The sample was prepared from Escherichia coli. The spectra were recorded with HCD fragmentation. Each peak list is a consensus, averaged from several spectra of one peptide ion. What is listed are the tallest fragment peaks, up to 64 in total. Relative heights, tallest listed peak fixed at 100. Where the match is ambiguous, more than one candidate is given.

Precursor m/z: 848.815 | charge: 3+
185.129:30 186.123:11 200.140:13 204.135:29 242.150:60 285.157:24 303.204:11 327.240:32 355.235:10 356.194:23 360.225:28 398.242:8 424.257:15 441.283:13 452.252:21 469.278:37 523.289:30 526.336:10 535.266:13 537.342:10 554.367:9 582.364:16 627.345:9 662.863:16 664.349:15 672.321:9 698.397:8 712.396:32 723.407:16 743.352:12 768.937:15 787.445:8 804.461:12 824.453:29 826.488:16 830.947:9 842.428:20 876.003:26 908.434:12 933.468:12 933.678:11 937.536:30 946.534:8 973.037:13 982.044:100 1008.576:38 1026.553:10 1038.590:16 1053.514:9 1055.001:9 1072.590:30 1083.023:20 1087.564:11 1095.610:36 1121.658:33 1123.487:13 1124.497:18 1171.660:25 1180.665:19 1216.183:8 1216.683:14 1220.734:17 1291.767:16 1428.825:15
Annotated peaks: y(2) +GK 204.14, y(3) +V 303.20, y(4) +G 360.23, y(5) +Y 523.29, y(7) +SI 723.41, y(8) +T 824.45, y(9) +L 937.54, y(10) +A 1008.58, y(11) +I 1121.66, y(12) +V 1220.73, y(13) +A 1291.77, y(14) +H 1428.83, y(16)^2+ +H[+57.0215]K 876.00, y(18)^2+ +PD 982.04, y(19)^2+ +I 1038.59, y(20)^2+ +N 1095.61, y(22)^2+ +GI 1180.67, y(22)^3+ 787.45, y(23)^2+ +A 1216.18, b(2) +IA 185.13, b(3) +G 242.15, b(4) +I 355.24, b(5) +N 469.28, b(6) +I 582.36, b(11)^2+ 627.35, b(12)^2+ +A 662.86, b(13)^2+ +V 712.40, b(14)^2+ +I 768.94, b(15)^2+ +A 804.46, y(2)-18 186.12, y(18)-18^2+ 973.04, y(22)-18^2+ 1171.66, b(5)-17 452.25, b(18)-17^2+ 946.53, a(4) 327.24, a(5) 441.28, a(6) 554.37, int. GIN 285.16, int. AGIN 356.19, int. GINI 398.24, int. PDH[+57.0215]K 535.27, int. PDH[+57.0215]KH 672.32, int. PDH[+57.0215]KHA 743.35, y(23)^2+ isotope 1216.68
Proposed peptide: IAGINIPDH[+57.0215]KHAVIALTSIYGVGK, 75%; IAGINIPDHK[+57.0215]HAVIALTSIYGVGK, 15%; IAGINIPDHKH[+57.0215]AVIALTSIYGVGK, 5%
The site of the modification is ambiguous.
From protein: Small ribosomal subunit protein uS13 (rpsM, P0A7S9)